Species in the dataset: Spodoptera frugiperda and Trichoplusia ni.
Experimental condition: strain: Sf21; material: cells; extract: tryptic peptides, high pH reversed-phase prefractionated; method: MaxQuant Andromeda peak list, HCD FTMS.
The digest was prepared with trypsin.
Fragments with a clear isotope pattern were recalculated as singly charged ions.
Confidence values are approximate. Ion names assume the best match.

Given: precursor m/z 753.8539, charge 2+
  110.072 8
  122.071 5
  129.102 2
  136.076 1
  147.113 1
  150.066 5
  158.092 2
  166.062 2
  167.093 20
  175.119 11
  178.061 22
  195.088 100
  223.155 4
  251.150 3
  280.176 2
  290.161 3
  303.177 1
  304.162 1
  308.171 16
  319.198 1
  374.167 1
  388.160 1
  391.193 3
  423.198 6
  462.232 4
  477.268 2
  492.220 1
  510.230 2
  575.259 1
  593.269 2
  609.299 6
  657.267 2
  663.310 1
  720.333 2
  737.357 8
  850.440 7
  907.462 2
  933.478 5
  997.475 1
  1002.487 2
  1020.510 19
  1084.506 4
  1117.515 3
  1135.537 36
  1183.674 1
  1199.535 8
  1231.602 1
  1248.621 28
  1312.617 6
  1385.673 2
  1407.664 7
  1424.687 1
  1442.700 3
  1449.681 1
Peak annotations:
175.12,y1
304.16,y2
391.19,y3
462.23,y4
609.30,y5
737.36,y6
850.44,y7
997.48,y8
1084.51,y9
1199.54,y10
1312.62,y11
1449.68,y12
195.09,b2
308.17,b3
423.20,b4
510.23,b5
657.27,b6
158.09,y1-NH3
374.17,y3-NH3
720.33,y6-NH3
933.48,y8-CH4SO
1020.51,y9-CH4SO
1135.54,y10-CH4SO
1248.62,y11-CH4SO
1385.67,y12-CH4SO
290.16,b3-H2O
492.22,b5-H2O
593.27,b11-H2O(2+)
167.09,a2
280.18,a3
223.16,internal HI-CO
251.15,internal HI
110.07,Imm-H
Interpretation: GHIDSM[Oxidation]IQFASER 0.99
Molecular formula: C63H99N19O22S | Calculated mass: 1505.6933 Da | Matched intensity: 83% | Bonds covered: 12 of 12 | Observed mass: 1505.693 Da